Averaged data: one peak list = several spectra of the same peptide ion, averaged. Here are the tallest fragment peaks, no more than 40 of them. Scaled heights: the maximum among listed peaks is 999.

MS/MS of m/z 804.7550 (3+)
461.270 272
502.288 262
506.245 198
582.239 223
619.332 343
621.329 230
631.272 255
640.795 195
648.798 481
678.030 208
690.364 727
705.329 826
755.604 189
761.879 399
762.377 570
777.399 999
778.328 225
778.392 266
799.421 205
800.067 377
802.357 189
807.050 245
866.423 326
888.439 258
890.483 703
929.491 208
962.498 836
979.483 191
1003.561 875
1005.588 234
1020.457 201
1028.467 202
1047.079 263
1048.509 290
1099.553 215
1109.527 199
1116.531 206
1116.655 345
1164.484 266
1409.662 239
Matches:
  DAPKPLDELSN[Deamidated]DIILSALQSSGK (0.90)
Elemental formula: C104H174N26O39
Theoretical neutral mass: 2411.2432 Da
Intensity explained: 67%
Backbone bonds with an ion: 9 of 22
Order not shown by the fragments: D1-E8, S10-D12, Q19-K23
Explained peaks:
y10++ 502.288
y5 506.245
y6 619.332
b12++ 648.798
y7 690.364
b13++ 705.329
b14++ 761.879
b14++ M+1 762.377
y8 777.399
y8 M+1 778.392
b8 866.423
b17-H2O++ 888.439
y9 890.483
b9-NH3 962.498
b9 979.483
y10 1003.561
b10-H2O 1048.509
y11 1116.655
b11-NH3 1164.484
b13 1409.662

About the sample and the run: Sample: Zea mays. Peptides were fragmented with CID.